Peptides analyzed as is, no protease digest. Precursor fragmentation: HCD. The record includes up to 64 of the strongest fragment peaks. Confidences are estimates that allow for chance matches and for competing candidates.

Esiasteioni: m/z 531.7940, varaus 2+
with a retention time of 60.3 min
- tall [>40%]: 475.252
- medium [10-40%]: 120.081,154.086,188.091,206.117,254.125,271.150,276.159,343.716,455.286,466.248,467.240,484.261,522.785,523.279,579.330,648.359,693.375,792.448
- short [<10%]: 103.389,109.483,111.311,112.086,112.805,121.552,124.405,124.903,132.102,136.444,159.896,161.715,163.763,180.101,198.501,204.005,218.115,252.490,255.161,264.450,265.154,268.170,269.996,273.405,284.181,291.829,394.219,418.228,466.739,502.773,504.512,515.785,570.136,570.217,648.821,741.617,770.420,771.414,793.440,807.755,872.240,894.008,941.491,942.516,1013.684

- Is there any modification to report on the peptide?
  Modifications to report: none.

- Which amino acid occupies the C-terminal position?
  It is leucine or isoleucine (L/I).

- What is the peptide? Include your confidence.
  NRVNFRGSL (confident, 99%)

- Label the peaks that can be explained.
  112.086 is R-NH3 immonium | 120.081 is F immonium | 132.102 is y1 | 254.125 is b2-NH3 | 271.150 is b2 | 276.159 is y3 | 394.219 is b6 2+ | 466.248 is b8 2+ | 467.240 is b4-NH3 | 484.261 is b4 | 522.785 is parent-H2O 2+ | 523.279 is parent-NH3 2+ | 579.330 is y5 | 693.375 is y6 | 770.420 is b6-NH3 | 792.448 is y7

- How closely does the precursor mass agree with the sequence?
  Calculation gives m/z 531.7938, hence an error of +0.4 ppm.